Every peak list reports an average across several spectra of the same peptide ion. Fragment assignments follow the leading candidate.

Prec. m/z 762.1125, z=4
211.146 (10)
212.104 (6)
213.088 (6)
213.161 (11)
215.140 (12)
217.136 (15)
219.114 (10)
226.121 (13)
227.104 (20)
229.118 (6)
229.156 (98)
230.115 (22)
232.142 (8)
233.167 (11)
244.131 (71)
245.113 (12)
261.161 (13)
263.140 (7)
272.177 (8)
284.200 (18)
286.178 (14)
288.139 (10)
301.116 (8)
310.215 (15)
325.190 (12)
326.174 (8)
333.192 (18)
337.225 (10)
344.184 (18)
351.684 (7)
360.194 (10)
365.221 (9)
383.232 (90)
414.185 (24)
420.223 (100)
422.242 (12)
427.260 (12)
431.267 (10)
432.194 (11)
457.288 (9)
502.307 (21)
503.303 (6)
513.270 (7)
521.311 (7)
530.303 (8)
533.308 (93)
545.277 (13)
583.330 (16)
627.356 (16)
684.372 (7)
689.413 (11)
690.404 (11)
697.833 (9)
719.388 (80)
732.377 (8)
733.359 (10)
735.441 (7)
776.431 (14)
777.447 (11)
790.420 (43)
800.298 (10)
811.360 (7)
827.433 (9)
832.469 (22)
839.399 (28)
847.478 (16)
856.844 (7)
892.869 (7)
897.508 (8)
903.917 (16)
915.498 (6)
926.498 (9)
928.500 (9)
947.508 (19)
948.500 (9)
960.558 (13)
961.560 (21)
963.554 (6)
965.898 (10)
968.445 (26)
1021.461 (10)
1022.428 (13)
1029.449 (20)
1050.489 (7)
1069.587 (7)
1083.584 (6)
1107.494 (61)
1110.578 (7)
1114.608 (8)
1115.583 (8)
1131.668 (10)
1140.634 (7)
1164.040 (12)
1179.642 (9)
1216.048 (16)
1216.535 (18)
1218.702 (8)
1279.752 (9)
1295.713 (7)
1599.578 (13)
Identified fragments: {"232.14": "y2+ +GR", "333.19": "y3+ +T", "420.22": "y4+ +S", "533.31": "y5+ +L", "719.39": "y6+ +W", "360.19": "y6++", "832.47": "y7+ +L", "947.51": "y8+ +D", "1110.58": "y9+ +Y", "1029.45": "y18++", "1216.05": "y21++ +PFE", "284.20": "b3+ +AVI", "431.27": "b4+ +F", "502.31": "b5+ +A", "351.68": "y6-NH3++", "733.36": "y12-H2O++", "503.30": "b5+ 13C", "948.50": "y8+ 13C", "1216.54": "y21++ 13C"}
Top hit: AVIFALPFEPAAEAPDEEYDLWLSTGR with a potassium ion in place of a proton (+37.956 Da); the site is not settled
Conf.: 0.99
Species: Escherichia coli

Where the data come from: Sample organism: Escherichia coli. These are HCD spectra.